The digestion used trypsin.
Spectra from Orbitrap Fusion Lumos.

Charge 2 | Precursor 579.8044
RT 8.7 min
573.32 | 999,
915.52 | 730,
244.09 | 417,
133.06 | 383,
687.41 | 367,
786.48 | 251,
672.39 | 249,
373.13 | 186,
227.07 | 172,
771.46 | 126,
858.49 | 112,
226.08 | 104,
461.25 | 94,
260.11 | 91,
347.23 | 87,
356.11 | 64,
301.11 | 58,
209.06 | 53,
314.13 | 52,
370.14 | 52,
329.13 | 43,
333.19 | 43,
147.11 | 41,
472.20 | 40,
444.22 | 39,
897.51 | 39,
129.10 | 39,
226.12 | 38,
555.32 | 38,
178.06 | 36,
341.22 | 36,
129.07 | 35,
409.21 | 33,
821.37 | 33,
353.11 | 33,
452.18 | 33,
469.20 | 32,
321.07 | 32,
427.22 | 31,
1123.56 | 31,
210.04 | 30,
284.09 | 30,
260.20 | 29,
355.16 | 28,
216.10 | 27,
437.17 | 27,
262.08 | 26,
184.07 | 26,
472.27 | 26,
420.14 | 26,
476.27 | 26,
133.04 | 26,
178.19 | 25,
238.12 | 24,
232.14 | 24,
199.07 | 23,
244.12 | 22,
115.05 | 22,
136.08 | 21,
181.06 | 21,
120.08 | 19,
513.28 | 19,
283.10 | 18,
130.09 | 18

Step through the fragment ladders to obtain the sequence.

The precursor has m/z 579.8044 and charge 2+, which gives a neutral mass of 1157.594 Da.

y series read C-terminus first; origin at water plus a proton (19.018):
y1 147.11: +128.09 = K
y2 260.20: +113.09 = L/I
y3 347.23: +87.03 = S
y4 476.27: +129.04 = E
y5 573.32: +97.05 = P
y6 672.39: +99.07 = V
y7 771.46: +99.07 = V
y8 858.49: +87.03 = S
y9 915.52: +57.03 = G
Beyond the last y ion, up to the whole peptide (MH+): 243.08 = a gap (could be D + Q, or E + N, or G + W, in either order)

Take a proton (1.007) as the start and read the b series from the N-terminus:
b2 244.09: +243.08 = a gap (could be D + Q, or E + N, or G + W, in either order)
b3 301.11: +57.02 = G

Together the steps give (243.08 Da)GSVVPESLK, with each open stretch written as its mass. Leu and Ile weigh the same, so both are written L.

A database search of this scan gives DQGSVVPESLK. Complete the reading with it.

DQ accounts for the 243.08 gap (calc. 243.086).
Calculated mass 1157.593 Da; observed 1157.594 Da.

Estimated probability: 0.99
Labelled peaks:
573.32	y5
915.52	y9
244.09	b2
672.39	y6
227.07	b2-NH3
771.46	y7
858.49	y8
226.08	b2-H2O
347.23	y3
301.11	b3
314.13	int PES
370.14	b4-H2O
147.11	y1
897.51	y9-H2O
129.10	y1-H2O
555.32	y5-H2O
469.20	b5-H2O
427.22	int PESL
284.09	b3-NH3
260.20	y2
216.10	a2
476.27	y4
513.28	y10-H2O^2+
283.10	b3-H2O
130.09	y1-NH3